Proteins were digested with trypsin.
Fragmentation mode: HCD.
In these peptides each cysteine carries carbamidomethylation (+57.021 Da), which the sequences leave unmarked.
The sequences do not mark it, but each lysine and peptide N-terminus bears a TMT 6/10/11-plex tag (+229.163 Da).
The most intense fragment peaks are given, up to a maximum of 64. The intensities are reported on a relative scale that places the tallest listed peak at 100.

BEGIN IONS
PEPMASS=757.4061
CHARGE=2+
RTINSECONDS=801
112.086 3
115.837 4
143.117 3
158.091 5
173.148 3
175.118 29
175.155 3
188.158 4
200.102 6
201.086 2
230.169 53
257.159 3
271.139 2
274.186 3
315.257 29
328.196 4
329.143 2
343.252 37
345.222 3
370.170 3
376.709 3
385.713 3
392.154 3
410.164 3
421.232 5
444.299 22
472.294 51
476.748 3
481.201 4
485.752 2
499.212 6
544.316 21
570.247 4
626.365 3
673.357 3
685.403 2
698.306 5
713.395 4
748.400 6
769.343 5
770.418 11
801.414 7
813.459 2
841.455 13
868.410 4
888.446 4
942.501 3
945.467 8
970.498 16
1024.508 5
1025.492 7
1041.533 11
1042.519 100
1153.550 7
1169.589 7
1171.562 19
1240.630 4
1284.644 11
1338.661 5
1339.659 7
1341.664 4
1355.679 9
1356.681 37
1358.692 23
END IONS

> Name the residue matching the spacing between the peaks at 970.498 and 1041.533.
The step is 71.035; alanine (A) has residue mass 71.037 and matches it.

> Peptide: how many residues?
It contains 13 residues.

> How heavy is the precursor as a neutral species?
Take the m/z, subtract 1.00728, multiply what remains by 2, and you get 1512.798 Da.

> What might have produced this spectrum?
LEPGSGAEAQAVR
Probability: 0.99
Alternative assignments: none in contention

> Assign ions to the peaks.
112.086: immonium R-NH3
158.091: y1-NH3
175.118: y1
200.102: AQ internal
201.086: AE internal
230.169: whole tag
257.159: y2-NH3
271.139: AQA internal
274.186: y2
315.257: a1
328.196: y3-NH3
329.143: EAQ internal
343.252: b1
345.222: y3
370.170: PGSGA internal
444.299: a2
472.294: b2
499.212: PGSGAE internal
544.316: y5
626.365: b4
673.357: y6
685.403: a5
713.395: b5
748.400: parent-H2O²⁺
770.418: b6
801.414: y8
813.459: a7
841.455: b7
888.446: y9
942.501: a8
945.467: y10
970.498: b8
1024.508: y11-H2O
1025.492: y11-NH3
1041.533: b9
1042.519: y11
1153.550: y12-H2O
1169.589: b10
1171.562: y12
1240.630: b11

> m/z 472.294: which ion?
The peak at m/z 472.294 comes from b2, that is, the first 2 residues (LE), charge 1+.

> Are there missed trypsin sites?
Missed sites: 0.

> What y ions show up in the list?
y1, y2, y3, y5, y6, y8, y9, y10, y11 and y12.